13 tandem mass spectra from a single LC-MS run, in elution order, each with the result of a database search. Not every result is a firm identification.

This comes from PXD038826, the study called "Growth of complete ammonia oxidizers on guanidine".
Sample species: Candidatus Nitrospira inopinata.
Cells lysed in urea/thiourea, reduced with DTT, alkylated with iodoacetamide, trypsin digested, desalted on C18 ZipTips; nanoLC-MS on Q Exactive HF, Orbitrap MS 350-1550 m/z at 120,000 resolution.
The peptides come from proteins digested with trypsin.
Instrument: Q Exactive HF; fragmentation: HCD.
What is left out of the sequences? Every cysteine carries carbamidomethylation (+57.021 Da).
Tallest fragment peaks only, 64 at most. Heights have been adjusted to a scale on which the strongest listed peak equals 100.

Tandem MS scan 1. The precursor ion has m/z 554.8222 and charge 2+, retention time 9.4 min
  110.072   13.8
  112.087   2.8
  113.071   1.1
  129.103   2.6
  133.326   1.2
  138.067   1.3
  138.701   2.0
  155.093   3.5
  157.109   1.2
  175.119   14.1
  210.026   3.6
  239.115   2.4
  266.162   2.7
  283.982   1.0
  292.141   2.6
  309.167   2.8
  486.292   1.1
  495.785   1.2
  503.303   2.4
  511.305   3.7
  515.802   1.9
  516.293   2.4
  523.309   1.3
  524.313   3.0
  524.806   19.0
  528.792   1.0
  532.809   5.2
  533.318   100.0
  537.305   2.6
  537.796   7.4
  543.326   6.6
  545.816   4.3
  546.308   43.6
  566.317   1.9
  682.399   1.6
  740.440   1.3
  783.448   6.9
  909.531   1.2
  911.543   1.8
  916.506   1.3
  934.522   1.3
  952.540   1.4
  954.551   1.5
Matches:
1. HK(carb)TRPGLTR 40%
2. anything else 60%
Annotation: 546.308: parent-NH3 2+, 175.119: y1, 110.072: Imm-H, 783.448: y7-NH3, 543.326: y5, 545.816: parent-H2O 2+, 112.087: Imm-R-NH3, 309.167: b2, 292.141: b2-NH3, 566.317: b4, 682.399: y6-NH3, 954.551: y8-NH3, 934.522: b8, 916.506: b8-H2O, 157.109: y1-H2O, 486.292: y8 2+

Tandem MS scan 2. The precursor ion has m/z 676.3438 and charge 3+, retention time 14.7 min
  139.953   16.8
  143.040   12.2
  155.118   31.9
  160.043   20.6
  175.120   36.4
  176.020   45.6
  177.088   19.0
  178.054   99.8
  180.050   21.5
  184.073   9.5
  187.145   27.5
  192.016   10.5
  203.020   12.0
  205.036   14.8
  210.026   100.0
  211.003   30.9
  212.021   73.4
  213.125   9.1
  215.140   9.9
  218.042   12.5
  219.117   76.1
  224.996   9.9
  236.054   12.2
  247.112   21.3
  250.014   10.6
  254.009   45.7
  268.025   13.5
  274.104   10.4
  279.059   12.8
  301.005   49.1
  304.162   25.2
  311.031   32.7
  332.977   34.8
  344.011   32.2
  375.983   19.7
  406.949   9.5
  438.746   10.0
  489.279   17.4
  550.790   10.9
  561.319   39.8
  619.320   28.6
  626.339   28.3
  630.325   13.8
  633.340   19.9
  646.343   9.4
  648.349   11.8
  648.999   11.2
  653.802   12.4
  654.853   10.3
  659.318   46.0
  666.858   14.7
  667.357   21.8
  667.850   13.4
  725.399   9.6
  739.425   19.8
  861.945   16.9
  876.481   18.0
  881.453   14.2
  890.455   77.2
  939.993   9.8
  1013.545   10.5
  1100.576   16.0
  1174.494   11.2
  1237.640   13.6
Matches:
1. M(ox)VGGSEIVHSHHLHGGSIR selected as M+1 99%
Chemical formula: C85H136N30O26S; Theoretical neutral mass: 2024.9963 Da; Residues whose order the peaks leave open: G4-E6, I7-V8, G15-I18
Annotation: 890.455: y17 2+, 219.117: a2, 175.120: y1, 619.320: y11 2+, 626.339: y6, 247.112: b2, 739.425: y7, 876.481: y8, 489.279: y5, 861.945: y16 2+, 1100.576: y10, 881.453: y17-H2O 2+, 1237.640: y11, 550.790: y10 2+, 1013.545: y9, 274.104: int GSE, 438.746: y8 2+, 939.993: y18 2+, 725.399: y13 2+

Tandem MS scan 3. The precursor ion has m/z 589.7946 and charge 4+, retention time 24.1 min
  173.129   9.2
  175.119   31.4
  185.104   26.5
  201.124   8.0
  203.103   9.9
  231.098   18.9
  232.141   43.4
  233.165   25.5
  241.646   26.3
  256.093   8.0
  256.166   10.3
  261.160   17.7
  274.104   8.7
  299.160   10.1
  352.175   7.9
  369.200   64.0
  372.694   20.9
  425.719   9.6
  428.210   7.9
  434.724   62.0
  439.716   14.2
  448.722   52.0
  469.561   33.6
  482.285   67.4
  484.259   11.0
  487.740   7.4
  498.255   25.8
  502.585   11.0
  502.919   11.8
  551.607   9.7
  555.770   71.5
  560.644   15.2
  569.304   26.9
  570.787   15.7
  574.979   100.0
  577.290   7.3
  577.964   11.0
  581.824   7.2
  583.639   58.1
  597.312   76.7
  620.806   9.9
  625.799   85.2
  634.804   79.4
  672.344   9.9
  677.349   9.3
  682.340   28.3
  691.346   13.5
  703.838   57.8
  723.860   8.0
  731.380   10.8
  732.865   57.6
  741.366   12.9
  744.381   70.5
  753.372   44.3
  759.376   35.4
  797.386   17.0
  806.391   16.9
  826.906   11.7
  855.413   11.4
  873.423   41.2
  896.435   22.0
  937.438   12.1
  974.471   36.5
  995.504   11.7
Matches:
1. INRNSSSHVDASLTEFDLHGR selected as M+1 99%
Chemical formula: C98H155N33O35; Theoretical neutral mass: 2354.1363 Da; Residues whose order the peaks leave open: I1-S6, A11-S12
Annotation: 625.799: b12-H2O 2+, 634.804: b12 2+, 597.312: y5, 555.770: b10 2+, 744.381: y6, 482.285: y4, 369.200: y3, 732.865: b14-H2O 2+, 448.722: b8 2+, 232.141: y2, 873.423: y7, 974.471: y8, 759.376: b7, 175.119: y1, 682.340: b13-H2O 2+, 185.104: y3 2+, 241.646: y4 2+, 498.255: b9 2+, 896.435: b8, 372.694: y6 2+, 231.098: int TE, 797.386: b15-H2O 2+, 806.391: b15 2+, 439.716: b8-H2O 2+, 691.346: b13 2+, 741.366: b7-H2O, 937.438: b17 2+, 995.504: b9, 855.413: y7-H2O, 731.380: a7, 299.160: y5 2+, 203.103: int TE-CO, 672.344: b6, 173.129: int SL-CO, 274.104: int DAS, 256.093: int DAS-H2O, 201.124: int SL, 428.210: y7-H2O 2+, 352.175: y3-NH3, 487.740: y8 2+

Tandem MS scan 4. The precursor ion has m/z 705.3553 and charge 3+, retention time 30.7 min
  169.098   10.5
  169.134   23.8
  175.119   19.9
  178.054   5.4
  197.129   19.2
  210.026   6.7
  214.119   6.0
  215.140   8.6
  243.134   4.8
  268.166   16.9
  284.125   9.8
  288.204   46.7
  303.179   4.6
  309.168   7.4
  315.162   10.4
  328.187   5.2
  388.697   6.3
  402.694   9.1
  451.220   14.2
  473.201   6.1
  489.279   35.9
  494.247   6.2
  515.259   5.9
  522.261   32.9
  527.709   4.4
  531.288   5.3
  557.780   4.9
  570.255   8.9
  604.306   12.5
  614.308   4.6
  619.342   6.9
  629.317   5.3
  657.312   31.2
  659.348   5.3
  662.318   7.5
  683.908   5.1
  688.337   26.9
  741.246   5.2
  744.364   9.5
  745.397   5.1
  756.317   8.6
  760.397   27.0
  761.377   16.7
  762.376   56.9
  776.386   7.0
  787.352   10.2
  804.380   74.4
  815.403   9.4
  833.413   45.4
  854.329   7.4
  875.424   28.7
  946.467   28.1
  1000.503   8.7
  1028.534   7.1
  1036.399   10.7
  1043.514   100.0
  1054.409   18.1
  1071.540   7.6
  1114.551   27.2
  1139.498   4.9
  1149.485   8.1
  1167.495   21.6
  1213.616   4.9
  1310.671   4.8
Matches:
1. HK(carb)QGYFPVAPADTQQDIR 70%
2. (carb)-HKQGYFPVAPADTQQDIR 15%
Annotation for the first candidate: 1043.514: y9, 804.380: b6, 288.204: y2, 522.261: y9 2+, 657.312: b5, 875.424: y7, 946.467: y8, 1114.551: y10, 760.397: y6, 169.134: int PV-CO, 175.119: y1, 197.129: int PV, 268.166: int PVA, 451.220: b7 2+, 169.098: int AP, 787.352: b6-NH3, 284.125: int PAD, 402.694: b6 2+, 1000.503: b8, 1071.540: b9, 309.168: b2, 776.386: a6, 494.247: b4, 473.201: int DTQQ, 531.288: y4, 659.348: y5, 629.317: a5, 557.780: y10 2+, 1213.616: y11, 1310.671: y12

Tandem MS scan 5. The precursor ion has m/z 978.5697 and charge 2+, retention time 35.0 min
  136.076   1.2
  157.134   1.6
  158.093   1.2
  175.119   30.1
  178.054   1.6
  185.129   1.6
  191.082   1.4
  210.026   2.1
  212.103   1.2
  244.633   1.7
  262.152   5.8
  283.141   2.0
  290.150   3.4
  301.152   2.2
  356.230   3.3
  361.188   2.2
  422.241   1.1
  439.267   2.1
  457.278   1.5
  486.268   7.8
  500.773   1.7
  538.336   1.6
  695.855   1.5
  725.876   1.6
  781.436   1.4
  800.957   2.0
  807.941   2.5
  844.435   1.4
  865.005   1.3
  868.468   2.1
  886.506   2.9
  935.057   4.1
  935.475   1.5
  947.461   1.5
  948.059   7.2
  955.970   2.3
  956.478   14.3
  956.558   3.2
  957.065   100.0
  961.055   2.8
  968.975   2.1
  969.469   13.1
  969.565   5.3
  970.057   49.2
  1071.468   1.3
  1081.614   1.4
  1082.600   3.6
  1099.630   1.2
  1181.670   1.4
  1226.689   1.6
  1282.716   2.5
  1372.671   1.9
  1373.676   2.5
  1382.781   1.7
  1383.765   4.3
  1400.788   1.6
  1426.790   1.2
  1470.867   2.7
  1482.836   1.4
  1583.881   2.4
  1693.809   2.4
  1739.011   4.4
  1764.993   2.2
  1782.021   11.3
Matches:
1. AIK(carb)TVTTVTLSGVRPVDR 35%
2. anything else 65%
Annotation: 970.057: parent-NH3 2+, 175.119: y1, 1782.021: b17, 486.268: y4, 969.565: parent-H2O 2+, 1383.765: y13-NH3, 1082.600: y10-NH3, 290.150: y2, 356.230: b3, 886.506: y16 2+, 1470.867: b14, 1282.716: y12-NH3, 1583.881: y15-NH3, 1764.993: b17-NH3, 868.468: y8-NH3, 439.267: b4-H2O, 800.957: y15 2+, 1382.781: y13-H2O, 157.134: a2, 1400.788: y13, 538.336: b5-H2O, 185.129: b2, 457.278: b4, 1482.836: y14-NH3, 781.436: y7-NH3, 1181.670: y11-NH3, 1081.614: y10-H2O, 158.093: y1-NH3, 1099.630: y10

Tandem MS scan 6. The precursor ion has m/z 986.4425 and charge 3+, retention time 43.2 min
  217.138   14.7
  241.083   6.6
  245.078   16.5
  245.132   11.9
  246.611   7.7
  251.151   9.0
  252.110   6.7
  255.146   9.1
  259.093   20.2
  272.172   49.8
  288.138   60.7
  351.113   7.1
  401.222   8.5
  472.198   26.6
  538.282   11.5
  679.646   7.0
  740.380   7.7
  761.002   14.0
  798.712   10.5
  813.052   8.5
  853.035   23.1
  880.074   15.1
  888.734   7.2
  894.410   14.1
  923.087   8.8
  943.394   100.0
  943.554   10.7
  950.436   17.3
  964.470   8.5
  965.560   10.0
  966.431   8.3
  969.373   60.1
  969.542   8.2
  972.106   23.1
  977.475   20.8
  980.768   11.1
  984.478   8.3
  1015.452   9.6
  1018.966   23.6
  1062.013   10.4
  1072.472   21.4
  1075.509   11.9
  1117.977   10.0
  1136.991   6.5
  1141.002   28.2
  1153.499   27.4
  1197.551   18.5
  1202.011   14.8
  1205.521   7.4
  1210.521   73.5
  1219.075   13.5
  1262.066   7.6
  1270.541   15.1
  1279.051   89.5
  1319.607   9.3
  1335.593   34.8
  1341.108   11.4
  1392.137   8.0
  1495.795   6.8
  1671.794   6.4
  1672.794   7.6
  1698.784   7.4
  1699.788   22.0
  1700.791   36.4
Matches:
1. (carb)-MLLHNAMEEQRRQEALEQADEDEE 35%
2. anything else 65%
Annotation: 1279.051: y21 2+, 1210.521: y20 2+, 288.138: b2, 1335.593: y22 2+, 1153.499: y19 2+, 853.035: y21 3+, 259.093: y2-H2O, 1270.541: y21-NH3 2+, 1202.011: y20-NH3 2+, 1219.075: b20 2+, 538.282: b4, 1341.108: b22 2+, 980.768: parent-NH3 3+, 1062.013: b17 2+, 1117.977: y18 2+, 401.222: b3, 1392.137: y23 2+

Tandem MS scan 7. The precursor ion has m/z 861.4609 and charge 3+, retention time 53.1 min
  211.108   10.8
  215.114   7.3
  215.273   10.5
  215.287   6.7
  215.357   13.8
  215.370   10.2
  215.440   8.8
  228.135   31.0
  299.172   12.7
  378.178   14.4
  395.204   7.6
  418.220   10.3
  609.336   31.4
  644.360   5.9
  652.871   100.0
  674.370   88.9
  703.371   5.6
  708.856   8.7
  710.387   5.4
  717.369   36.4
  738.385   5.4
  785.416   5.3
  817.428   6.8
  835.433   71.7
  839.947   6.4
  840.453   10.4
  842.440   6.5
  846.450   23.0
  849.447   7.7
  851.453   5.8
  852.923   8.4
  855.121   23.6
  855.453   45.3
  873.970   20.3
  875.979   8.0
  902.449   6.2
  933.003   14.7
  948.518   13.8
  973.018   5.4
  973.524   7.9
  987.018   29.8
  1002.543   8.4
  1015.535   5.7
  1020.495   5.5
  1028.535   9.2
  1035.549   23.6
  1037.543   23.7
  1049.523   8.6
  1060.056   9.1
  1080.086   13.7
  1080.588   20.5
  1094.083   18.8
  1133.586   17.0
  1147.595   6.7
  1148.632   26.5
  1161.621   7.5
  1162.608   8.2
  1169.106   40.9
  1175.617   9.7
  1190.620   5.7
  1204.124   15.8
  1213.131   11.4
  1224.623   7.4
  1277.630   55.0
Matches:
1. VQAFDRNAFLDRLSLPETIYGR selected as M+1 99%
Chemical formula: C116H181N33O34; Theoretical neutral mass: 2580.3449 Da; Residues whose order the peaks leave open: V1-Q2, F4-R6
Annotation: 652.871: y11 2+, 835.433: y7, 1277.630: b11, 855.453: parent-NH3 3+, 1169.106: y20-NH3 2+, 717.369: b6, 609.336: y5, 228.135: b2, 987.018: b17 2+, 1148.632: y10, 1037.543: b18 2+, 855.121: parent-H2O 3+, 1035.549: y9, 873.970: b15 2+, 1094.083: b19 2+, 1133.586: y19-NH3 2+, 1204.124: b21 2+, 933.003: y16 2+, 378.178: y3-NH3, 948.518: y8, 299.172: b3, 211.108: b2-NH3, 840.453: y14 2+, 418.220: y7 2+, 1175.617: b20 2+, 1028.535: b18-H2O 2+, 1060.056: y18-NH3 2+, 708.856: b12-NH3 2+, 1049.523: b9, 1002.543: y17-NH3 2+, 1162.608: b10, 875.979: y15 2+, 395.204: y3, 215.114: y2-NH3, 817.428: b14 2+, 902.449: b8, 644.360: y11-NH3 2+, 738.385: y6, 710.387: y12 2+, 785.416: y20 3+

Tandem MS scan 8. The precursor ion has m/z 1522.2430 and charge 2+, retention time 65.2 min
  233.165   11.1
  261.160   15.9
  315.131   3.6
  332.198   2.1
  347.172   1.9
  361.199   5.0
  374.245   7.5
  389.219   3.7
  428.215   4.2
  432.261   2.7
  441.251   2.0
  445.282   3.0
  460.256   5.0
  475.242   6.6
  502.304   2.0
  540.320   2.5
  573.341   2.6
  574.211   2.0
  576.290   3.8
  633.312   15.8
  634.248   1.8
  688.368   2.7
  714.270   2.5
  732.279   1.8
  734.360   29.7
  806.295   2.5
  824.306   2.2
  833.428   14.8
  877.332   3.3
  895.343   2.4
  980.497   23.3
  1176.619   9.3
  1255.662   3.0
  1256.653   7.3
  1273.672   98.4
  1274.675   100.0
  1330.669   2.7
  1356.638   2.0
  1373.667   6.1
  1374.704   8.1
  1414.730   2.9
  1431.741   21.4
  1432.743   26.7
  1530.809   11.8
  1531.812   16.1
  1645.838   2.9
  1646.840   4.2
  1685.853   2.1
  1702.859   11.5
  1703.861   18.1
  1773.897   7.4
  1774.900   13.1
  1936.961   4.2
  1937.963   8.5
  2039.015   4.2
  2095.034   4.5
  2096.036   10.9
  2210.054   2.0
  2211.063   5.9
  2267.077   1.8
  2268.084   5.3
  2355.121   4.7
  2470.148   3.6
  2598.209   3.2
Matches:
1. FIIAGADSGN(deam)GTYAGDVGTPPVFVTGTNWR selected as M+2 90%
Chemical formula: C137H201N35O44; Theoretical neutral mass: 3040.4567 Da; Residues whose order the peaks leave open: F1-I2, G11-T12, G18-T19, P21-V22, W29-R30
Annotation: 1274.675: y11 isotope, 1273.672: y11, 734.360: y6, 1432.743: y13 isotope, 980.497: y8, 1431.741: y13, 1703.861: y16 isotope, 1531.812: y14 isotope, 261.160: b2, 633.312: y5, 833.428: y7, 1774.900: y17 isotope, 1530.809: y14, 1702.859: y16, 233.165: a2, 2096.036: y20 isotope, 1176.619: y10, 1937.963: y18 isotope, 374.245: b3, 1773.897: y17, 1256.653: y11-NH3, 475.242: y3, 2211.063: y21 isotope, 2268.084: y22 isotope, 361.199: y2, 2095.034: y20, 1646.840: y15 isotope, 1936.961: y18, 576.290: y4, 315.131: int AGAD, 1255.662: y11-H2O, 445.282: b4, 1645.838: y15, 688.368: b7, 573.341: b6, 540.320: int PPVFV, 441.251: int PPVF, 502.304: b5, 2210.054: y21, 2267.077: y22

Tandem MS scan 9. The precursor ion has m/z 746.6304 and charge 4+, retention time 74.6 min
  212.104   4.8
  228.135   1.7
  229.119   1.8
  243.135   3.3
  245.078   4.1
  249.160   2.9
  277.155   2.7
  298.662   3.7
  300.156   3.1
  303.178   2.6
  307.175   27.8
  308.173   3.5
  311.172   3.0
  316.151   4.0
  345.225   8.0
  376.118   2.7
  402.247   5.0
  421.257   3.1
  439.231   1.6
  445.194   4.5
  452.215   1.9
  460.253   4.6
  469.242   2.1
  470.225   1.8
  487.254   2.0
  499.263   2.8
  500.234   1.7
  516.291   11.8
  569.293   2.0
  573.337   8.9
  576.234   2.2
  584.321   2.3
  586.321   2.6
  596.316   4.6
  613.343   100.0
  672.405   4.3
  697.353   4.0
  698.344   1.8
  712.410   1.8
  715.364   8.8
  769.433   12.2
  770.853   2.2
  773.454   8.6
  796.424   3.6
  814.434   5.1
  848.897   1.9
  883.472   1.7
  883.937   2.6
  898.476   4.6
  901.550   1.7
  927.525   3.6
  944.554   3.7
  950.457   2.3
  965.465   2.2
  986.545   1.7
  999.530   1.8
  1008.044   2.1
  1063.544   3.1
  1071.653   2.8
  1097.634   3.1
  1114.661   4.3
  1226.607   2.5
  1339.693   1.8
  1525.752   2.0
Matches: unassigned

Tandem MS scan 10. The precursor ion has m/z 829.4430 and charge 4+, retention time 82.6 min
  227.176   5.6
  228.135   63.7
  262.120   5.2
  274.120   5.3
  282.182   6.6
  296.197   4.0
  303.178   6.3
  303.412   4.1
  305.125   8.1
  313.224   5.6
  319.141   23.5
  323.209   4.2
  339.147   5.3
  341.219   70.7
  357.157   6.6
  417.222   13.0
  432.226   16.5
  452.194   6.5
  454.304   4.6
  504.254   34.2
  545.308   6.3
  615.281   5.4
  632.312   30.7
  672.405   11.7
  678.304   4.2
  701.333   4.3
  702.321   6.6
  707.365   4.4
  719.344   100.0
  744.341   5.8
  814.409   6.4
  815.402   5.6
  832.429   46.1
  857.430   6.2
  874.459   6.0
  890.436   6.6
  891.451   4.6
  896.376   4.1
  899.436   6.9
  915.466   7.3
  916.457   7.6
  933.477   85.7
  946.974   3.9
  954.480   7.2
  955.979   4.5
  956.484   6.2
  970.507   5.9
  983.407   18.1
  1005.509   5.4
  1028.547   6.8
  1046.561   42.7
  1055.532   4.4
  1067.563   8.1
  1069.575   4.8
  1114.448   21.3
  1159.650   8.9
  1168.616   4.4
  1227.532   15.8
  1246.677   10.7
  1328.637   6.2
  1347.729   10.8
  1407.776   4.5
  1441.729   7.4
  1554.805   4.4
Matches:
1. NLILN(deam)GTWRQPITSWWTSLLTLSQSNQR 90%
Chemical formula: C149H232N42O44; Theoretical neutral mass: 3313.7208 Da; Precursor mass error: +6.7 ppm; Residues whose order the peaks leave open: N5-R9, Q10-I12, T13-W16, Q27-R28
Annotation: 719.344: y6, 933.477: y8, 341.219: b3, 228.135: b2, 832.429: y7, 1046.561: y9, 504.254: y4, 632.312: y5, 417.222: y3, 1347.729: y12, 1246.677: y11, 1159.650: y10, 1067.563: y27 3+, 916.457: y8-NH3, 915.466: y8-H2O, 954.480: y16 2+, 1028.547: y9-H2O, 702.321: y6-NH3, 303.178: y2, 815.402: y7-NH3, 313.224: a3, 227.176: int LI, 615.281: y5-NH3, 274.120: int SW, 1069.575: b9, 454.304: b4, 1407.776: b12, 701.333: y6-H2O, 323.209: b3-H2O

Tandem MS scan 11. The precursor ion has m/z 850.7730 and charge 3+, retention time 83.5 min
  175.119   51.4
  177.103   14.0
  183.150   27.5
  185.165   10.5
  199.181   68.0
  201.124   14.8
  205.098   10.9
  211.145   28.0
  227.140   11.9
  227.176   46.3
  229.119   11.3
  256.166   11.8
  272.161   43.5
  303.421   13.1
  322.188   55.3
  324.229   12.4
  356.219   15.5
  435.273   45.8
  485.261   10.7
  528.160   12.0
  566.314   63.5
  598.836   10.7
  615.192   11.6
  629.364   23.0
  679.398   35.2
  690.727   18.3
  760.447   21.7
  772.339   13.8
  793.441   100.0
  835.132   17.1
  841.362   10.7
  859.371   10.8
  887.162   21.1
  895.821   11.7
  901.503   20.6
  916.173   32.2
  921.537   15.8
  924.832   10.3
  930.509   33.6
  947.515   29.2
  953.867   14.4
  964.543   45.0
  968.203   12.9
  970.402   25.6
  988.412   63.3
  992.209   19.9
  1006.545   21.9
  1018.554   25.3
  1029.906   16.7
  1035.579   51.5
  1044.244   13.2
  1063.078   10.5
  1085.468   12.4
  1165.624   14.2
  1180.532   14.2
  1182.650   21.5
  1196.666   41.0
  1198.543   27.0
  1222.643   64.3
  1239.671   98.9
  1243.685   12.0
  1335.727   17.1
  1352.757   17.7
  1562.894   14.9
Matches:
1. LLEEGDDSEPLIGFAK(carb)NLMIFR 90%
Chemical formula: C114H180N28O36S; Theoretical neutral mass: 2549.2836 Da; Precursor mass error: +5.3 ppm; Residues whose order the peaks leave open: G5-D7
Annotation: 793.441: y6, 1239.671: y10, 199.181: a2, 1222.643: y10-NH3, 566.314: y4, 988.412: b9, 322.188: y2, 1035.579: y8, 175.119: y1, 227.176: b2, 435.273: y3, 964.543: y7, 679.398: y5, 211.145: int PL, 183.150: int PL-CO, 1198.543: b11, 970.402: b9-H2O, 1018.554: y8-NH3, 1182.650: y9, 1352.757: y11, 1335.727: y11-NH3, 356.219: b3, 1562.894: y13, 1180.532: b11-H2O, 1165.624: y9-NH3, 177.103: int GF-CO, 772.339: b7, 1085.468: b10, 324.229: int PLI, 205.098: int GF, 859.371: b8, 485.261: b4, 841.362: b8-H2O

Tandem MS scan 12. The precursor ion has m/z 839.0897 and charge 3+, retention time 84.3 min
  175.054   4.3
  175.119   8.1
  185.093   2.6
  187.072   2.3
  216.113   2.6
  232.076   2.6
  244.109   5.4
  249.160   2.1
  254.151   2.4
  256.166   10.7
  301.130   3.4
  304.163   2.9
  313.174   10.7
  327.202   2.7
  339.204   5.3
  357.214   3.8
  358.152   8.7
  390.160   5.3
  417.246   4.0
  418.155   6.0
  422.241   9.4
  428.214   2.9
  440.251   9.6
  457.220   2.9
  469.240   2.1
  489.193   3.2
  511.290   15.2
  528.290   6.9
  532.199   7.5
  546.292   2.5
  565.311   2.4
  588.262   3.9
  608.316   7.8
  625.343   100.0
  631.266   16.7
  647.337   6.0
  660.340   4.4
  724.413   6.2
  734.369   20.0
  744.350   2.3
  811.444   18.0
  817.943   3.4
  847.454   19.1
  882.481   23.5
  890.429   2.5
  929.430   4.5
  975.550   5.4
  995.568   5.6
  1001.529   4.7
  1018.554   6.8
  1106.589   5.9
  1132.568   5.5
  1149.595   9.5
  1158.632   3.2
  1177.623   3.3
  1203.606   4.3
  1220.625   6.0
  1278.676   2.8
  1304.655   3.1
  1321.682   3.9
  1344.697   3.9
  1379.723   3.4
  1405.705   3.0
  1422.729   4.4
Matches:
1. (carb)-MGWNVLNAELGEYIASVPPQQR 90%
Chemical formula: C111H171N31O34S; Theoretical neutral mass: 2514.2325 Da; Precursor mass error: +5.9 ppm; Residues whose order the peaks leave open: N7-A8, E9-L10, G11-E12, P19-Q21
Annotation: 625.343: y5, 882.481: y8, 811.444: y7, 631.266: b5, 313.174: y5 2+, 422.241: int VPPQ, 358.152: int GWN, 175.119: y1, 608.316: y5-NH3, 532.199: b4, 528.290: y4, 724.413: y6, 418.155: b3, 995.568: y9, 244.109: int GW, 390.160: a3, 929.430: b8, 175.054: b1, 1344.697: y12, 301.130: int WN, 1158.632: y10, 428.214: int LNAE, 457.220: int GWNV, 327.202: int NVL, 232.076: b2, 216.113: int GW-CO, 187.072: int GE, 744.350: b6

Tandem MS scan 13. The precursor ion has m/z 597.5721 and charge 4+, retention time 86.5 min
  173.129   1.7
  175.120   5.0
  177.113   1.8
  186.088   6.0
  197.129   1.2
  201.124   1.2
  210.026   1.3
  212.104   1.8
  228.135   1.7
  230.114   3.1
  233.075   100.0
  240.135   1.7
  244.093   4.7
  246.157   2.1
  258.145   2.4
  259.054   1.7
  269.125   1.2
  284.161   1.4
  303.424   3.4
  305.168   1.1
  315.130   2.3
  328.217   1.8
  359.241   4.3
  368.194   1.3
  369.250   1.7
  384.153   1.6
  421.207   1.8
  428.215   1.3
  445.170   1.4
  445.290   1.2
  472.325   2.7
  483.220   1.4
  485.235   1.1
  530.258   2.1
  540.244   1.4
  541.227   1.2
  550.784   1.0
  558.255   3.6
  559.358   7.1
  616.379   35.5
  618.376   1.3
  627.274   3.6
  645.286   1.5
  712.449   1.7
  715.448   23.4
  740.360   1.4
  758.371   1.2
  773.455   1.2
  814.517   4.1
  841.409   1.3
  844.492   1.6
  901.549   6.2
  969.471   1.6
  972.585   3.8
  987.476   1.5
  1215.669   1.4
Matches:
1. NASDGISLTQIADGAASVVGSLLAR selected as M+1 99%
Chemical formula: C100H172N30O37; Theoretical neutral mass: 2385.2500 Da; Residues whose order the peaks leave open: N1-A2, S3-G5, T9-Q10, I11-A12, D13-A15
Annotation: 616.379: y6, 715.448: y7, 559.358: y5, 901.549: y9, 186.088: b2, 175.120: y1, 244.093: int ADG, 359.241: y3, 814.517: y8, 972.585: y10, 558.255: b6, 627.274: b7-H2O, 230.114: int TQ, 472.325: y4, 258.145: int GIS, 315.130: int ADGA, 530.258: a6, 246.157: y2, 212.104: int TQ-H2O, 173.129: int IS-CO, 240.135: int GIS-H2O, 969.471: b10-H2O, 987.476: b10, 645.286: b7, 540.244: b6-H2O, 1215.669: y13, 740.360: b8-H2O, 445.170: b5, 841.409: b9-H2O, 428.215: int QIAD, 201.124: int IS, 541.227: b6-NH3, 758.371: b8